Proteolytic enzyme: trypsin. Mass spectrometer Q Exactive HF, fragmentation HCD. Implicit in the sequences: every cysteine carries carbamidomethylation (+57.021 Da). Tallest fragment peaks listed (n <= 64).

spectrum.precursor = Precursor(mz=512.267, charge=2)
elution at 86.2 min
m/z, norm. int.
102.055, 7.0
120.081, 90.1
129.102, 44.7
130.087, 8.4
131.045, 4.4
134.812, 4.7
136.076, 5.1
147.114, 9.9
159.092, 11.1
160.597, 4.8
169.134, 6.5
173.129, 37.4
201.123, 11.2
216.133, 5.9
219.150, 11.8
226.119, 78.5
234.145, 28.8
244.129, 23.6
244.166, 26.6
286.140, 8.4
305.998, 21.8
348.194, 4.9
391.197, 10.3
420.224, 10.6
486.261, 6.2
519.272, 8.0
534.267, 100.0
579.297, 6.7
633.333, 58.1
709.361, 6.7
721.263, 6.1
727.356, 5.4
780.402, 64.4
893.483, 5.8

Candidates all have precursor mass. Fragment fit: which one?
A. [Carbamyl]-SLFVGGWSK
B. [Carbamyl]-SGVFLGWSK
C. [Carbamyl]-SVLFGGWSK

A = [Carbamyl]-SLFVGGWSK.

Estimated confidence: very likely
Annotation: {"120.08": "F immonium", "129.10": "y1-H2O", "130.09": "y1-NH3", "131.05": "b1", "147.11": "y1", "159.09": "W immonium", "216.13": "a2", "226.12": "b2-H2O", "234.15": "y2", "244.13": "b2", "391.20": "b3", "420.22": "y3", "534.27": "y5", "633.33": "y6", "780.40": "y7", "893.48": "y8"}